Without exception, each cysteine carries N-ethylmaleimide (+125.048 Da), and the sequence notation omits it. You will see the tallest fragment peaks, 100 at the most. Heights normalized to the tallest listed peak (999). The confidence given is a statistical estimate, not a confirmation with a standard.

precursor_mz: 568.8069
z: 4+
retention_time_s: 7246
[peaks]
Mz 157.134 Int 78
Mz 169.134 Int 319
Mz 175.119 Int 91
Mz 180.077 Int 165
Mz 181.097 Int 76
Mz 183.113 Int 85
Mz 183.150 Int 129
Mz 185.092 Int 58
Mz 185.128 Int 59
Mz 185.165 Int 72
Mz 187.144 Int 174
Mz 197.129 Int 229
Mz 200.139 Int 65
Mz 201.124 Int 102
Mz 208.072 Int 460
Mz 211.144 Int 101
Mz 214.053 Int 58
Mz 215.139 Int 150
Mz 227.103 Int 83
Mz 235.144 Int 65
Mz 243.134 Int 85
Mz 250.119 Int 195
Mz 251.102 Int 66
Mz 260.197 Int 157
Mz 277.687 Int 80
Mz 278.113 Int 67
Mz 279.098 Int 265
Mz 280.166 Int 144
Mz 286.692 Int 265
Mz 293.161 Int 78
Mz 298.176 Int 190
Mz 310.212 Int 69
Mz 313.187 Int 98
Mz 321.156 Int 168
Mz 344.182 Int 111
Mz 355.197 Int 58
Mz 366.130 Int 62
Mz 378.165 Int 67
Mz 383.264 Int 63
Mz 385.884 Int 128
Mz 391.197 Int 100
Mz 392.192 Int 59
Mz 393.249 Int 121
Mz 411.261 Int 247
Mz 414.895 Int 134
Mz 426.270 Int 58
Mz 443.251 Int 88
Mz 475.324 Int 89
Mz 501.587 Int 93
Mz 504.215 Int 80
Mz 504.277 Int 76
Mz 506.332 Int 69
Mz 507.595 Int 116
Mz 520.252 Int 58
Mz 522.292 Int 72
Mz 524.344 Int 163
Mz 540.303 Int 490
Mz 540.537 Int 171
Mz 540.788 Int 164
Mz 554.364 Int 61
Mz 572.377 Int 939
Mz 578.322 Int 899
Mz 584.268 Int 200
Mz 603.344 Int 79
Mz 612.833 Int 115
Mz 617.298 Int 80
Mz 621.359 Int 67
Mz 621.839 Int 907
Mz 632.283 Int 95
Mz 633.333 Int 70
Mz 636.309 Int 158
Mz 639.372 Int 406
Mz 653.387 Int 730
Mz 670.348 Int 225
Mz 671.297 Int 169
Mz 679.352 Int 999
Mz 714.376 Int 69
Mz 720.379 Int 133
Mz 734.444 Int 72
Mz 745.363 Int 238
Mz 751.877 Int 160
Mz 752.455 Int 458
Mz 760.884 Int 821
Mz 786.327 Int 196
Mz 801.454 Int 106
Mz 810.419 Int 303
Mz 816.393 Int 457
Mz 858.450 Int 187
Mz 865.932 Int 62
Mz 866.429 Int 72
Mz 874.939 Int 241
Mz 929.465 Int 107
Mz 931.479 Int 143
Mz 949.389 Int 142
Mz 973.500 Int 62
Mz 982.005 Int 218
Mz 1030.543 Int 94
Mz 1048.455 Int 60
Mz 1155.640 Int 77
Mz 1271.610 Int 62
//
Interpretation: IPVTLEVYDSPEKNDPSKLK (confidence 99%)
Modifications: none
Intensity explained: 75%
Bonds covered: 14 of 19
Species: Drosophila melanogaster
Precursor neutral mass: 2271.198 Da
Order not shown by the fragments: P11-K13, N14-D15, S17-K18, L19-K20
Fragment assignments: 169.134 (int. PV-CO), 183.113 (int. VT-H2O), 183.150 (a2), 185.092 (int. SP), 187.144 (int. TL-CO), 197.129 (int. PV), 201.124 (int. VT), 211.144 (b2), 215.139 (int. TL), 227.103 (int. PE), 243.134 (int. LE), 251.102 (int. YD-CO), 260.197 (y2), 277.687 (y5-H2O++), 279.098 (int. YD), 280.166 (int. PVT-H2O), 286.692 (y5++), 298.176 (int. PVT), 310.212 (b3), 313.187 (int. PSK), 344.182 (int. TLE), 355.197 (int. PEK), 366.130 (int. YDS), 378.165 (int. VYD), 383.264 (a4), 385.884 (y10+++), 393.249 (b4-H2O), 411.261 (b4), 414.895 (y11+++), 426.270 (int. PSKL), 443.251 (int. VTLE), 475.324 (y4), 506.332 (b5-H2O), 507.595 (y13+++), 524.344 (b5), 540.303 (int. PVTLE), 540.537 (y19++++), 540.788 (y19++++ isotope), 554.364 (y5-H2O), 572.377 (y5), 578.322 (y10++), 584.268 (int. PEKND), 612.833 (y11-H2O++), 621.839 (y11++), 639.372 (int. PVTLEV), 653.387 (b6), 670.348 (y12-H2O++), 679.352 (y12++), 720.379 (y19+++), 734.444 (b7-H2O), 751.877 (y13-H2O++), 752.455 (b7), 760.884 (y13++), 801.454 (y7), 810.419 (y14++), 865.932 (y15-H2O++), 866.429 (y15-NH3++), 874.939 (y15++), 931.479 (y16++), 973.500 (y17-NH3++), 982.005 (y17++), 1030.543 (b9), 1155.640 (y10)

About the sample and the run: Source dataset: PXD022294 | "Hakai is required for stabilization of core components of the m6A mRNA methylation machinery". Sample: Drosophila melanogaster. Experimental condition: strain: S2R+; material: cells; genotype: control knockdown (lacZ dsRNA). Digest: trypsin. Instrument and fragmentation method: Q Exactive Plus, HCD.